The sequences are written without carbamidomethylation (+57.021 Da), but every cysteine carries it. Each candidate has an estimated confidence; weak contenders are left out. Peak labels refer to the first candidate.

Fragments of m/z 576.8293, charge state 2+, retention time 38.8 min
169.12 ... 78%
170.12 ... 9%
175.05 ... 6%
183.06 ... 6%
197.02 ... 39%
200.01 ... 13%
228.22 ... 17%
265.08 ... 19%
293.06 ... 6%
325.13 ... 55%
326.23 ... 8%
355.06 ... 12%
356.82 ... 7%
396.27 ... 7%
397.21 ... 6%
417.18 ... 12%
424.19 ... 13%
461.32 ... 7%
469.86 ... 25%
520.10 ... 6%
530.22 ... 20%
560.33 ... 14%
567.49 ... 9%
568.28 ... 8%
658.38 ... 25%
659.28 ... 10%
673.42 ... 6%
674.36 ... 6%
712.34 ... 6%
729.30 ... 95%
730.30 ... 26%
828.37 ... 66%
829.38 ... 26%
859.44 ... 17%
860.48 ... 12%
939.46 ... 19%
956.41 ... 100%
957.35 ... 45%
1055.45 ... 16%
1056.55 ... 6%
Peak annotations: 175.05: y(1) +R; 417.18: y(3) +NQ; 530.22: y(4) +L; 658.38: y(5) +Q; 729.30: y(6) +A; 828.37: y(7) +V; 956.41: y(8) +Q; 1055.45: y(9) +V; 197.02: b(2) +PV; 325.13: b(3) +Q; 424.19: b(4) +V; 712.34: y(6)-NH3; 939.46: y(8)-NH3; 169.12: a(2); 396.27: a(4); 659.28: y(5) iso1; 730.30: y(6) iso1; 829.38: y(7) iso1; 957.35: y(8) iso1; 1056.55: y(9) iso1
Peptide matches:
1. PVQVAQLNQR	99%
PTMs: none; Molecular formula: C49H85N17O15; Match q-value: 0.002; Organism: Filifactor alocis; Observed mass: 1151.644 Da; Cleavage: one end was not made by the enzyme

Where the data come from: Biological source: Filifactor alocis. Conditions of this sample: material: cells; medium: fastidious anaerobe agar; time: 3 days; extract: tryptic digest (PreOmics iST). Peptides were generated by digestion with trypsin. Setup: Orbitrap Fusion, HCD. Fragment tolerance: 0.5 m/z.